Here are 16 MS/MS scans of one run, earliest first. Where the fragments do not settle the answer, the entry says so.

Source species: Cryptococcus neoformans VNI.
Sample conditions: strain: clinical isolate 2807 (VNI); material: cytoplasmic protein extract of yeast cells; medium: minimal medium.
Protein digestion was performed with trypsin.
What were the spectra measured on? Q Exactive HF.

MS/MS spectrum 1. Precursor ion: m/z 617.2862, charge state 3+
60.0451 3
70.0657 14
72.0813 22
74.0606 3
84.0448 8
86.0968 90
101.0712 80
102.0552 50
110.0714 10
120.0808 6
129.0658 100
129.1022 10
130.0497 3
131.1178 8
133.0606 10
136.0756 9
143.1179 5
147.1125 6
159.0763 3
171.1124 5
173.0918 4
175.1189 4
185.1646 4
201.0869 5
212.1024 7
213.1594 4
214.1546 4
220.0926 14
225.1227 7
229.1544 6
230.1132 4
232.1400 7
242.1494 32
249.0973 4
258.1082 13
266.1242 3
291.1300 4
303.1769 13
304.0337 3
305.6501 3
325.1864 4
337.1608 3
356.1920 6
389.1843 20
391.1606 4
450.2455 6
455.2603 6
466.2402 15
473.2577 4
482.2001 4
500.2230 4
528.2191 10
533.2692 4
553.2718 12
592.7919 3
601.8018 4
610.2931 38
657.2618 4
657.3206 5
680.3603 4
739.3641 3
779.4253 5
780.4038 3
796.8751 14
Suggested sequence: GAEDFQHPSTGLGSYAGR, probability 0.99
Mass error: -1.3 ppm
Annotation: 60.0451 (S immonium), 70.0657 (P immonium), 74.0606 (T immonium), 84.0448 (E-H2O immonium), 86.0968 (L/I immonium), 101.0712 (a(2)), 102.0552 (E immonium), 110.0714 (H immonium), 120.0808 (F immonium), 129.0658 (b(2)), 136.0756 (Y immonium), 143.1179 (int GL-CO), 159.0763 (int TG), 171.1124 (int GL), 173.0918 (int AE-CO), 175.1189 (y(1)), 201.0869 (int AE), 230.1132 (a(3)), 232.1400 (y(2)), 258.1082 (b(3)), 266.1242 (int QH), 303.1769 (y(3)), 305.6501 (y(6)++), 391.1606 (int DFQ), 466.2402 (y(4)), 528.2191 (int DFQH), 533.2692 (y(11)++), 553.2718 (y(5)), 592.7919 (y(12)-H2O++), 601.8018 (y(12)++), 610.2931 (y(6)), 657.3206 (y(13)-NH3++), 739.3641 (y(14)++), 780.4038 (y(8)), 796.8751 (y(15)++)

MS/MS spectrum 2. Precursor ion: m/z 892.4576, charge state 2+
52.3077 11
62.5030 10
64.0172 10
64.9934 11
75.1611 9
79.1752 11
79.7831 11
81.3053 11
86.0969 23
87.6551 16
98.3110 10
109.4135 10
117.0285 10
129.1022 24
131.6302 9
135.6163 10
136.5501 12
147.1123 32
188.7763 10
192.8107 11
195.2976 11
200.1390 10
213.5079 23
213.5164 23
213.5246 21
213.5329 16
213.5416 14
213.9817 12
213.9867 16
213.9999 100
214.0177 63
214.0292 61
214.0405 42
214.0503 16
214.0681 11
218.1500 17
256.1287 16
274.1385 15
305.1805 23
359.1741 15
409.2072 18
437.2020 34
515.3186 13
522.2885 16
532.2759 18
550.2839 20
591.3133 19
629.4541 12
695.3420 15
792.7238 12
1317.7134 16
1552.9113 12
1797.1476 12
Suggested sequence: TTAYLYDPEKSPLSAK, probability 0.90
Mass error: -1.9 ppm
Annotation: 86.0969 (L/I immonium), 129.1022 (y(1)-H2O), 147.1123 (y(1)), 200.1390 (y(2)-H2O), 218.1500 (y(2)), 256.1287 (b(3)-H2O), 274.1385 (b(3)), 305.1805 (y(3)), 409.2072 (a(4)), 437.2020 (b(4)), 515.3186 (y(5)), 522.2885 (a(5)), 532.2759 (b(5)-H2O), 550.2839 (b(5)), 695.3420 (b(6)-H2O)

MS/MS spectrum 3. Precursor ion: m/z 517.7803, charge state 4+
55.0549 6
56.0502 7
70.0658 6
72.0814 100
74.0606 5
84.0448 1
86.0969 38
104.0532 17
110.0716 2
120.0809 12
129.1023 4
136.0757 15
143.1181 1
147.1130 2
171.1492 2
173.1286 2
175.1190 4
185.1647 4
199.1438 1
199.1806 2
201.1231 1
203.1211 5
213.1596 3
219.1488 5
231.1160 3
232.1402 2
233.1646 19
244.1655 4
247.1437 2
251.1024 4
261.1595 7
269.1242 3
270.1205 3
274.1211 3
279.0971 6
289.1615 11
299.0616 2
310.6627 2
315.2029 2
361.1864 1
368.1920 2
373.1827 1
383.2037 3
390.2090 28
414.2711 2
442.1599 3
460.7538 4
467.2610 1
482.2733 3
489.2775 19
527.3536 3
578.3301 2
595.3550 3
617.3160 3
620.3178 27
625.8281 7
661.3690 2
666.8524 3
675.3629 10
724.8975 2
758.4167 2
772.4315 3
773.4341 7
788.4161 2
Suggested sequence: IVDHIKFEPGNVVMVTGGR, probability 0.99
Mass error: -0.7 ppm
Annotation: 70.0658 (P immonium), 72.0814 (V immonium), 74.0606 (T immonium), 84.0448 (E-H2O immonium), 86.0969 (L/I immonium), 104.0532 (M immonium), 110.0716 (H immonium), 120.0809 (F immonium), 171.1492 (int VV-CO), 173.1286 (int VT-CO), 175.1190 (y(1)), 185.1647 (a(2)), 199.1438 (int VV), 201.1231 (int VT), 203.1211 (int VM-CO), 213.1596 (b(2)), 231.1160 (int VM), 232.1402 (y(2)), 269.1242 (int PGN), 289.1615 (y(3)), 310.6627 (y(6)++), 368.1920 (int PGNV), 373.1827 (y(4)-NH3), 390.2090 (y(4)), 467.2610 (int PGNVV), 489.2775 (y(5)), 578.3301 (b(5)), 617.3160 (b(11)-NH3++), 620.3178 (y(6)), 625.8281 (b(11)++), 666.8524 (b(12)-NH3++), 675.3629 (b(12)++), 724.8975 (b(13)++)

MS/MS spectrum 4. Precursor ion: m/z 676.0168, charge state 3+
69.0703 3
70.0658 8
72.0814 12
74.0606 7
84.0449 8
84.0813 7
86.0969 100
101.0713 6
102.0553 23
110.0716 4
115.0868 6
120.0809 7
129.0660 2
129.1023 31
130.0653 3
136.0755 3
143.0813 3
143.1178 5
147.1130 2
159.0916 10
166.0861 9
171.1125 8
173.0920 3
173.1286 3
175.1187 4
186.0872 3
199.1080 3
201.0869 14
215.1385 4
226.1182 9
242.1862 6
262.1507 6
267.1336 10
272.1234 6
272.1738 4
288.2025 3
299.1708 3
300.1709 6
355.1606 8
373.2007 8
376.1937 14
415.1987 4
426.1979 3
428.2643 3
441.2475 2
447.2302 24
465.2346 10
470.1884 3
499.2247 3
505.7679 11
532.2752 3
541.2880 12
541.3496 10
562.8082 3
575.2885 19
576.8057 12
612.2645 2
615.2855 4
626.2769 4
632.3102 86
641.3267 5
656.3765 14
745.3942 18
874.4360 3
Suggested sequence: KIWLDPQEAAEIGQANSR, probability 0.99
Mass error: +0.3 ppm
Annotation: 70.0658 (P immonium), 84.0449 (E-H2O immonium), 84.0813 (K-NH3 immonium), 86.0969 (L/I immonium), 101.0713 (Q immonium), 102.0553 (E immonium), 115.0868 (int AA-CO), 143.0813 (int AA), 143.1178 (int IG-CO), 159.0916 (W immonium), 171.1125 (int IG), 173.0920 (int EA-CO), 175.1187 (y(1)), 186.0872 (int GQ), 201.0869 (int EA), 226.1182 (int PQ), 242.1862 (b(2)), 262.1507 (y(2)), 272.1234 (int EAA), 272.1738 (int IW-CO), 299.1708 (int IGQ), 300.1709 (int IW), 355.1606 (int PQE), 373.2007 (y(7)++), 376.1937 (y(3)), 415.1987 (int WLD), 426.1979 (int PQEA), 428.2643 (b(3)), 441.2475 (b(7)++), 447.2302 (y(4)), 470.1884 (int DPQE), 505.7679 (b(8)++), 541.2880 (b(9)++), 541.3496 (b(4)), 575.2885 (y(5)), 576.8057 (b(10)++), 615.2855 (y(6)-NH3), 626.2769 (int PQEAAE), 632.3102 (y(6)), 641.3267 (b(11)++), 656.3765 (b(5)), 745.3942 (y(7)), 874.4360 (y(8))

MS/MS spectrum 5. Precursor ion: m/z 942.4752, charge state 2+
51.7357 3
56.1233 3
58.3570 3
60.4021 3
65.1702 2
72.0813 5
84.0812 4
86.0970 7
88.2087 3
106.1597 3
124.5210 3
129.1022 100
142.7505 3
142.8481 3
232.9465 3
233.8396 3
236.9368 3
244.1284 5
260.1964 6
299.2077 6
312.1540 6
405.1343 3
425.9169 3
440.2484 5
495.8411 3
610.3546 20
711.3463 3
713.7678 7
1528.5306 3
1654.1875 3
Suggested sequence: GLKPDVPPYDTYYDKL, probability 0.60
Annotation: 72.0813 (V immonium), 84.0812 (K-NH3 immonium), 86.0970 (L/I immonium), 260.1964 (y(2)), 299.2077 (b(3)), 610.3546 (b(6))

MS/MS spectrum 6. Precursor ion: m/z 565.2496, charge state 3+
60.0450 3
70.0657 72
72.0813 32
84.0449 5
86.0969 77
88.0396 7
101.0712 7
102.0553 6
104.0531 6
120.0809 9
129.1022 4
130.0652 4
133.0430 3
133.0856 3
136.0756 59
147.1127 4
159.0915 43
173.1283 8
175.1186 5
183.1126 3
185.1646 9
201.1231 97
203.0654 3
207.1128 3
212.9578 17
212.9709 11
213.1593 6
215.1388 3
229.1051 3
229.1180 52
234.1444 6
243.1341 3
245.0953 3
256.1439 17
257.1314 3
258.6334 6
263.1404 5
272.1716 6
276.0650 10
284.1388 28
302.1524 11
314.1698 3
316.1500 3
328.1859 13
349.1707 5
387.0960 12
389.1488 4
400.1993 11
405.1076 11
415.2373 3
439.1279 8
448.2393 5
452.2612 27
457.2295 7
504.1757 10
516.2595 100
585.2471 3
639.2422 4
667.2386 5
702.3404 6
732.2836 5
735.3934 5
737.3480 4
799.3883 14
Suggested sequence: DIVEC(cam)DYPWPM(ox)PR, probability 0.99
Mass error: -0.4 ppm
Annotation: 70.0657 (P immonium), 72.0813 (V immonium), 84.0449 (E-H2O immonium), 86.0969 (L/I immonium), 88.0396 (a(1)), 102.0553 (E immonium), 104.0531 (M immonium), 133.0430 (C(cam) immonium), 136.0756 (Y immonium), 159.0915 (W immonium), 175.1186 (y(1)), 185.1646 (int IV-CO), 201.1231 (a(2)), 213.1593 (int IV), 229.1180 (b(2)), 245.0953 (int PM(ox)), 256.1439 (int PW-CO), 258.6334 (y(4)++), 272.1716 (y(2)), 276.0650 (int C(cam)D), 284.1388 (int PW), 328.1859 (b(3)), 387.0960 (int EC(cam)D-H2O), 389.1488 (int VEC(cam)), 400.1993 (y(6)++), 405.1076 (int EC(cam)D), 439.1279 (int C(cam)DY), 452.2612 (y(4)-CH4SO), 457.2295 (b(4)), 504.1757 (int VEC(cam)D), 516.2595 (y(4)), 702.3404 (y(5)), 732.2836 (b(6)), 735.3934 (y(6)-CH4SO), 799.3883 (y(6))

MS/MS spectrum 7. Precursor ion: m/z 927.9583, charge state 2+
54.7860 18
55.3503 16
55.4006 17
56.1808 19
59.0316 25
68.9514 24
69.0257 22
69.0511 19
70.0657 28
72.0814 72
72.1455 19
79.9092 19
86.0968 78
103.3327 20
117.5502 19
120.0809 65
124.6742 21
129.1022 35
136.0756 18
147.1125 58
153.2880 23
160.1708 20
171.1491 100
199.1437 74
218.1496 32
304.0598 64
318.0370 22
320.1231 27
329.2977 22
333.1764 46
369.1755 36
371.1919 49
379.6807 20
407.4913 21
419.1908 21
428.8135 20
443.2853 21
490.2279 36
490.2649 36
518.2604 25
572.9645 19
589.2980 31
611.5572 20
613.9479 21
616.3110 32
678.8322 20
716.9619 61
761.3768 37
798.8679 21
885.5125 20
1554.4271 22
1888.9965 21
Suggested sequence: VVGDFAQFMVSNNLDAK, probability 0.99
Mass error: +2.1 ppm
Annotation: 72.0814 (V immonium), 86.0968 (L/I immonium), 120.0809 (F immonium), 129.1022 (y(1)-H2O), 147.1125 (y(1)), 171.1491 (a(2)), 199.1437 (b(2)), 218.1496 (y(2)), 320.1231 (int GDF), 333.1764 (y(3)), 371.1919 (b(4)), 419.1908 (int VGDF), 490.2649 (a(5)), 518.2604 (b(5)), 589.2980 (b(6)), 761.3768 (y(7))

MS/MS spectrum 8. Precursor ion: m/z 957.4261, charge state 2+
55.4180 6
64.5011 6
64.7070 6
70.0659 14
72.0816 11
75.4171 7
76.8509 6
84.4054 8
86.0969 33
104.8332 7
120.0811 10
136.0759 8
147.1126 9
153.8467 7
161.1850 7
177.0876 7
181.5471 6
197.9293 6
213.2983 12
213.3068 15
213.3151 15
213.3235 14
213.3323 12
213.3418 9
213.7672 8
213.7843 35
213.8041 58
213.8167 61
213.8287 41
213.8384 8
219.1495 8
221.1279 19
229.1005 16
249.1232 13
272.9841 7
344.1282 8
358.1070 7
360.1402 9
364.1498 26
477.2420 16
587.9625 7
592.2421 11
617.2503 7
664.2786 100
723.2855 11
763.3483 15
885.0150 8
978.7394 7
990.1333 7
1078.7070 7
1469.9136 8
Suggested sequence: TFDPMMSEVLVPC(cam)MEK, probability 0.90
Mass error: -3.5 ppm
Annotation: 70.0659 (P immonium), 72.0816 (V immonium), 86.0969 (L/I immonium), 120.0811 (F immonium), 147.1126 (y(1)), 221.1279 (a(2)), 249.1232 (b(2)), 344.1282 (int DPM), 360.1402 (int PMM), 364.1498 (b(3)), 592.2421 (b(5)), 664.2786 (y(5)), 723.2855 (b(6)), 763.3483 (y(6))

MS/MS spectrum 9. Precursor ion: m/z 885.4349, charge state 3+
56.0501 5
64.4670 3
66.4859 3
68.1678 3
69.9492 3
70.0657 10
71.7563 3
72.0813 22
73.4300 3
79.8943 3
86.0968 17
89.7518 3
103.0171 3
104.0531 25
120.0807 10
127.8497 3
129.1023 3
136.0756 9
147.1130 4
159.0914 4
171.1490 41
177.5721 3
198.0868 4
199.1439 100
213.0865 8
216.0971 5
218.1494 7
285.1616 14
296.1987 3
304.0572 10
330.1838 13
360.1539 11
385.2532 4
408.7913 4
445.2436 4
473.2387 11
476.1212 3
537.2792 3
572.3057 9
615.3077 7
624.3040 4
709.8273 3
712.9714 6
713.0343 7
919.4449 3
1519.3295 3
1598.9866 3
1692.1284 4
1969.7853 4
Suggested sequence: VVMPDFLVGNYATPEMFKPGNEAK, probability 0.90
Mass error: -3.4 ppm
Annotation: 70.0657 (P immonium), 72.0813 (V immonium), 86.0968 (L/I immonium), 104.0531 (M immonium), 120.0807 (F immonium), 129.1023 (y(1)-H2O), 136.0756 (Y immonium), 147.1130 (y(1)), 171.1490 (a(2)), 199.1439 (b(2)), 213.0865 (int PD), 218.1494 (y(2)), 330.1838 (b(3)), 360.1539 (int PDF), 473.2387 (int PDFL), 572.3057 (int PDFLV), 615.3077 (y(6)), 624.3040 (y(11)++)

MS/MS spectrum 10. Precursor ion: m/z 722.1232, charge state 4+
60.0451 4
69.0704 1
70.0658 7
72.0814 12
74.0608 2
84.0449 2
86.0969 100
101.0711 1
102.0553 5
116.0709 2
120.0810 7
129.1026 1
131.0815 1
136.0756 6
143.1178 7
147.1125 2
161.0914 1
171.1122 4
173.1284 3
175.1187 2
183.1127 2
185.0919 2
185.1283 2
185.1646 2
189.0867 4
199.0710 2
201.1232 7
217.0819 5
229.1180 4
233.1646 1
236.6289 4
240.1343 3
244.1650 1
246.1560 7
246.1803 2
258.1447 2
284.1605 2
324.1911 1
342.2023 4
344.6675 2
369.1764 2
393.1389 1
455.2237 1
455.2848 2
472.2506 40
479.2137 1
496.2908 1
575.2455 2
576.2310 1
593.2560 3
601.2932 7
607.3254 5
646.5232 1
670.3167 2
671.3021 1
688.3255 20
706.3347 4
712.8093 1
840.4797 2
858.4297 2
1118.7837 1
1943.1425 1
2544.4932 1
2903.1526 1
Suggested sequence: LSYDNIPSVVFSHPTIGSIGLSEPEAR, probability 0.90
Mass error: +1.0 ppm
Annotation: 60.0451 (S immonium), 70.0658 (P immonium), 72.0814 (V immonium), 74.0608 (T immonium), 84.0449 (E-H2O immonium), 86.0969 (L/I immonium), 102.0553 (E immonium), 120.0810 (F immonium), 136.0756 (Y immonium), 143.1178 (int IG-CO), 171.1122 (int IG), 173.1284 (a(2)), 175.1187 (y(1)), 183.1127 (b(2)-H2O), 185.0919 (int PS), 189.0867 (int SE-CO), 199.0710 (int SE-H2O), 201.1232 (b(2)), 217.0819 (int SE), 236.6289 (y(4)++), 240.1343 (int IGS-H2O), 246.1560 (y(2)), 258.1447 (int IGS), 284.1605 (int PSV), 344.6675 (y(6)++), 393.1389 (int YDN), 455.2237 (y(4)-NH3), 472.2506 (y(4)), 479.2137 (b(4)), 575.2455 (b(5)-H2O), 576.2310 (b(5)-NH3), 593.2560 (b(5)), 601.2932 (y(5)), 670.3167 (y(6)-H2O), 671.3021 (y(6)-NH3), 688.3255 (y(6)), 706.3347 (b(6)), 858.4297 (y(8))

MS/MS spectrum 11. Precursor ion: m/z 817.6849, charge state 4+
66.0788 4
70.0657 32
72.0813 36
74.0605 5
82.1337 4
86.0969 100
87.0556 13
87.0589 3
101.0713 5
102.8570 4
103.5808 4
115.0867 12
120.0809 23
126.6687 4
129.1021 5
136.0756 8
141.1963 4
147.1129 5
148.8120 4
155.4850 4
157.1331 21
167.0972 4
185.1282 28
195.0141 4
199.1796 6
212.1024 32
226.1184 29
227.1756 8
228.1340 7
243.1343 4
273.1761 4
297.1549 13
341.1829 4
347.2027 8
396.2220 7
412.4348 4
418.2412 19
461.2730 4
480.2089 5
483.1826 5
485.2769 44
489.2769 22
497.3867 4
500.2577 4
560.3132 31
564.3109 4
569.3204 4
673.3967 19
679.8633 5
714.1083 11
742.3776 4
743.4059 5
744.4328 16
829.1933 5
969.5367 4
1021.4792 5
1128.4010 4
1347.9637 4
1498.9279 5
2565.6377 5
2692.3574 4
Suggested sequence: IAPNPAYLAQVPDKPGEYFLNPQALAAATAR, probability 0.90
Mass error: +0.5 ppm
Annotation: 70.0657 (P immonium), 72.0813 (V immonium), 74.0605 (T immonium), 86.0969 (L/I immonium), 87.0556 (N immonium), 101.0713 (Q immonium), 120.0809 (F immonium), 136.0756 (Y immonium), 157.1331 (a(2)), 185.1282 (b(2)), 212.1024 (int PN), 226.1184 (int PQ), 228.1340 (int QV), 297.1549 (int PQA), 341.1829 (int PDK), 347.2027 (y(3)), 396.2220 (b(4)), 418.2412 (y(4)), 485.2769 (y(10)++), 489.2769 (y(5)), 560.3132 (y(6)), 564.3109 (b(6)), 673.3967 (y(7)), 744.4328 (y(8)), 969.5367 (y(10))

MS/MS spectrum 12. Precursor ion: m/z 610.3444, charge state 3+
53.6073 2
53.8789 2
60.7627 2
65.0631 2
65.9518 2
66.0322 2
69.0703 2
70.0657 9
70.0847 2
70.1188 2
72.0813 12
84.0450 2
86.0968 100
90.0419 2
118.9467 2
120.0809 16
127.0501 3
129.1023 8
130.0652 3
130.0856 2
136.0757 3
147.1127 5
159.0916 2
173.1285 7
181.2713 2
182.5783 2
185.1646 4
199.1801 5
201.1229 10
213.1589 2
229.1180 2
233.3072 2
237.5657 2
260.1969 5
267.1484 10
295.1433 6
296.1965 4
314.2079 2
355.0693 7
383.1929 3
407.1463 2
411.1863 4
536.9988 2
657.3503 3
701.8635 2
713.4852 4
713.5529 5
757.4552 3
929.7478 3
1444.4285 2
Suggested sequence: ISILDLQNFKPGQDIK, probability 0.90
Mass error: +1.0 ppm
Annotation: 70.0657 (P immonium), 84.0450 (Q-NH3 immonium), 86.0968 (L/I immonium), 120.0809 (F immonium), 129.1023 (y(1)-H2O), 130.0856 (y(1)-NH3), 147.1127 (y(1)), 173.1285 (a(2)), 201.1229 (b(2)), 229.1180 (int LD), 260.1969 (y(2)), 296.1965 (b(3)-H2O), 314.2079 (b(3)), 657.3503 (y(6)), 701.8635 (y(12)++)

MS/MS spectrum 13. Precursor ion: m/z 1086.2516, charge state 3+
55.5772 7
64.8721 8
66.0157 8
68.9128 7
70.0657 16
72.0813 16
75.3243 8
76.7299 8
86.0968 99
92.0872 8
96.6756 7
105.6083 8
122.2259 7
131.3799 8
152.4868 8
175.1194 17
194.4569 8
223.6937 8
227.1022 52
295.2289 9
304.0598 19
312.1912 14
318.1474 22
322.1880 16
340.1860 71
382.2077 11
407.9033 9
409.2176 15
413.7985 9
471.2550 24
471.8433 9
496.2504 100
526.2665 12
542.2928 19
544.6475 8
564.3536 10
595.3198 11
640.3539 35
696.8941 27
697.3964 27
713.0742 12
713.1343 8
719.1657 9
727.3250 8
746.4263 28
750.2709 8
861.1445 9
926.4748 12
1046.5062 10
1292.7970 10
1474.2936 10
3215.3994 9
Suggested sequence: AVASAAASSPKPQLIVLPEIWNSPYAVSSFR, probability 0.90
Mass error: +1.2 ppm
Annotation: 70.0657 (P immonium), 72.0813 (V immonium), 86.0968 (L/I immonium), 175.1194 (y(1)), 227.1022 (int PE), 322.1880 (y(2)), 340.1860 (int LPE), 382.2077 (b(5)-H2O), 409.2176 (y(3)), 471.2550 (b(6)), 496.2504 (y(4)), 526.2665 (int PEIW), 542.2928 (b(7)), 564.3536 (int PKPQL), 595.3198 (y(5)), 640.3539 (b(14)++), 696.8941 (b(15)++), 697.3964 (b(15)++ isotope), 746.4263 (b(16)++), 926.4748 (y(8))

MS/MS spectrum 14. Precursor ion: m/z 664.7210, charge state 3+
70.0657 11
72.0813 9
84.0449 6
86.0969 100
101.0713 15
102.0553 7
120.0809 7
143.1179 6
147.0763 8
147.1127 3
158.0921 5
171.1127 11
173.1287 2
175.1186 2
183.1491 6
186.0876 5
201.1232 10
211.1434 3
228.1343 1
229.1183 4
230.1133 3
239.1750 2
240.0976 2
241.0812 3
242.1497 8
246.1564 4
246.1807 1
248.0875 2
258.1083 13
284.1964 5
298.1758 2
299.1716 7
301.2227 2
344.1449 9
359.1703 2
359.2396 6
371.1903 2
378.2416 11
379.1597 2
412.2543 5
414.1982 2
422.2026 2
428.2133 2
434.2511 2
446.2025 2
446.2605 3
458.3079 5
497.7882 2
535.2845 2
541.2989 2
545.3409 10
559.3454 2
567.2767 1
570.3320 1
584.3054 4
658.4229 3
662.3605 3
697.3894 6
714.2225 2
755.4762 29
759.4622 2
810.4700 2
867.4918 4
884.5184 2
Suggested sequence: VAIQGDILGLQEPLSVLAR, probability 0.99
Mass error: -0.2 ppm
Annotation: 70.0657 (P immonium), 72.0813 (V immonium), 84.0449 (E-H2O immonium), 86.0969 (L/I immonium), 101.0713 (Q immonium), 102.0553 (E immonium), 143.1179 (a(2)), 158.0921 (y(1)-NH3), 171.1127 (b(2)), 173.1287 (int LS-CO), 175.1186 (y(1)), 183.1491 (int PL-CO), 186.0876 (int QG), 201.1232 (int LS), 211.1434 (int PL), 229.1183 (int DI), 230.1133 (int QE-CO), 240.0976 (int QE-H2O), 242.1497 (int IQ), 246.1564 (y(2)), 258.1083 (int QE), 284.1964 (b(3)), 298.1758 (int PLS), 299.1716 (int IQG), 359.2396 (y(3)), 371.1903 (int LQE), 378.2416 (y(7)++), 412.2543 (b(4)), 414.1982 (int IQGD), 428.2133 (int GLQE), 434.2511 (y(8)-NH3++), 458.3079 (y(4)), 497.7882 (y(9)-H2O++), 545.3409 (y(5)), 567.2767 (b(6)-NH3), 584.3054 (b(6)), 658.4229 (y(6)), 697.3894 (b(7)), 755.4762 (y(7)), 810.4700 (b(8)), 867.4918 (b(9)), 884.5184 (y(8))

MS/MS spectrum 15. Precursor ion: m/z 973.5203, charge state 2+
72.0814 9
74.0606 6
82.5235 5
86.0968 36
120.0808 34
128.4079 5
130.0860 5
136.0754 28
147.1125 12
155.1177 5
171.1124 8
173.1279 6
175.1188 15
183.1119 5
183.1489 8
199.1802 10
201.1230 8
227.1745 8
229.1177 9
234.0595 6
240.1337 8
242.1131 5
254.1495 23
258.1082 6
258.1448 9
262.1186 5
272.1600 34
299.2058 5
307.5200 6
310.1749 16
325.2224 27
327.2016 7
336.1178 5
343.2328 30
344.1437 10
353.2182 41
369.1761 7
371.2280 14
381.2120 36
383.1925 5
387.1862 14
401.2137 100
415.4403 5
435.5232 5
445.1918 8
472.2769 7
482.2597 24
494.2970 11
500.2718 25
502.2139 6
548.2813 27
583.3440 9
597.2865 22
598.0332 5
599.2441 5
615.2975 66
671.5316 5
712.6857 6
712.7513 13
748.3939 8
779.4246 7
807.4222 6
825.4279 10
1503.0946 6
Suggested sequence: LGTVEDPIPIYSLFPER, probability 0.99
Mass error: +3.3 ppm
Annotation: 72.0814 (V immonium), 74.0606 (T immonium), 86.0968 (L/I immonium), 120.0808 (F immonium), 136.0754 (Y immonium), 171.1124 (b(2)), 173.1279 (int TV-CO), 175.1188 (y(1)), 183.1119 (int TV-H2O), 201.1230 (int TV), 229.1177 (int VE), 240.1337 (int GTV-H2O), 254.1495 (b(3)-H2O), 258.1448 (int GTV), 272.1600 (b(3)), 343.2328 (a(4)), 344.1437 (int VED), 353.2182 (b(4)-H2O), 371.2280 (b(4)), 387.1862 (int GTVE), 401.2137 (y(3)), 445.1918 (int TVED), 472.2769 (a(5)), 482.2597 (b(5)-H2O), 500.2718 (b(5)), 548.2813 (y(4)), 597.2865 (b(6)-H2O), 615.2975 (b(6)), 748.3939 (y(6)), 807.4222 (b(8)-H2O), 825.4279 (b(8))

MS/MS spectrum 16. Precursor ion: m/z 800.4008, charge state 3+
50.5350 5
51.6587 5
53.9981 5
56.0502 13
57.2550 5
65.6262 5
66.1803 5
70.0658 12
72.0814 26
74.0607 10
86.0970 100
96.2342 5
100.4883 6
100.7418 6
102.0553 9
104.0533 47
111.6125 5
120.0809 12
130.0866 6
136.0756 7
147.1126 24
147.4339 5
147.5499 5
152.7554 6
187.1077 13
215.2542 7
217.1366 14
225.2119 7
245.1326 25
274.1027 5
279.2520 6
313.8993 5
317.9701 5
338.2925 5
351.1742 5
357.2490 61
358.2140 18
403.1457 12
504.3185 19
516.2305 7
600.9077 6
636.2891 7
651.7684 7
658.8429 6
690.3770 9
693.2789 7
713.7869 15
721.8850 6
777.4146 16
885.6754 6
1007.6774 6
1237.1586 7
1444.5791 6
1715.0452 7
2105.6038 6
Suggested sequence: MLIYQDVLTGDEMLSDAFPIK, probability 0.90
Mass error: +0.2 ppm
Annotation: 70.0658 (P immonium), 72.0814 (V immonium), 74.0607 (y(1)++), 86.0970 (L/I immonium), 102.0553 (E immonium), 104.0533 (M immonium), 120.0809 (F immonium), 130.0866 (y(1)-NH3), 136.0756 (Y immonium), 147.1126 (y(1)), 217.1366 (a(2)), 245.1326 (b(2)), 274.1027 (int TGD), 357.2490 (y(3)), 358.2140 (b(3)), 403.1457 (int TGDE), 504.3185 (y(4)), 690.3770 (y(6)), 777.4146 (y(7))